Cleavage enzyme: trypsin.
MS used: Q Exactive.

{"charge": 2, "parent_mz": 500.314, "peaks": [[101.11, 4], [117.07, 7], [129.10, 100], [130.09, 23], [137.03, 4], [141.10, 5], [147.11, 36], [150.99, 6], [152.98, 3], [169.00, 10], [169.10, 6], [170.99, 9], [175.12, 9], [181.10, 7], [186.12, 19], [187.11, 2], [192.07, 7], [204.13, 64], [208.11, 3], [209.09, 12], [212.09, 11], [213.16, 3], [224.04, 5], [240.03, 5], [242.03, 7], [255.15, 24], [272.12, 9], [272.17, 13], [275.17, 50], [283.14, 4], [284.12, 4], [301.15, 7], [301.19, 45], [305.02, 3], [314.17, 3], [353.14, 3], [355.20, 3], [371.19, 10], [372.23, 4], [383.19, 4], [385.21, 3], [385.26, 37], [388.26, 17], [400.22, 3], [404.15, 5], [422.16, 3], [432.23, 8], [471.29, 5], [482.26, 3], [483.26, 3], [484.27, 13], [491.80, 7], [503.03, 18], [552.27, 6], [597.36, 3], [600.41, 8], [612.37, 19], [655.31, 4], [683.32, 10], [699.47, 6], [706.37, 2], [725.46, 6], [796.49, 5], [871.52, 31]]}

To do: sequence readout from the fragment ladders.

The precursor at m/z 500.314 with charge 2+ has a neutral mass of 998.613 Da.

Start at 19.018 (water plus a proton) and follow the y series from the C-terminus:
y1 147.11: +128.09 = K
y2 204.13: +57.02 = G
y3 275.17: +71.04 = A
y4 388.26: +113.09 = L/I
y6 600.41: +212.15 = a gap consistent with L/I + V
y7 699.47: +99.06 = V
y9 871.52: +172.05 = a gap consistent with D + G
Step from the last y ion to MH+: 128.10 = K

b ladder (N-terminus first), start = proton (1.007):
b2 186.12: +185.11 = a gap consistent with G + K
b3 301.15: +115.03 = D
b4 400.22: +99.07 = V
b6 612.37: +212.15 = a gap consistent with L/I + V
b7 725.46: +113.09 = L/I
b8 796.49: +71.03 = A
MH+ - H2O - last b ion: 185.12 = a gap consistent with G + K

Between the cleavages of b 186.12 and y 871.52, by the precursor mass: 57.01 = G

These steps get as far as KGDV<212.15>LAGK, leaving the gaps open. I and L are not distinguished.

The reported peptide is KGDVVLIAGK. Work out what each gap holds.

Gap 212.15 -> VL (212.152)
Total: 998.612 Da calculated, 998.613 Da from the precursor.

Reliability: 0.99
Explained peaks: a1 = 101.11, y1-H2O = 129.10, y1-NH3 = 130.09, y1 = 147.11, b2-NH3 = 169.10, b2 = 186.12, y2-NH3 = 187.11, y2 = 204.13, internal VL = 213.16, internal GDV = 272.12, y3 = 275.17, b3-H2O = 283.14, b3-NH3 = 284.12, b3 = 301.15, internal DVV = 314.17, a4 = 372.23, b4-NH3 = 383.19, y4 = 388.26, b4 = 400.22, b5-NH3 = 482.26, precursor-NH3++ = 491.80, y6 = 600.41, b6 = 612.37, y7 = 699.47, b7 = 725.46, b8 = 796.49, y9 = 871.52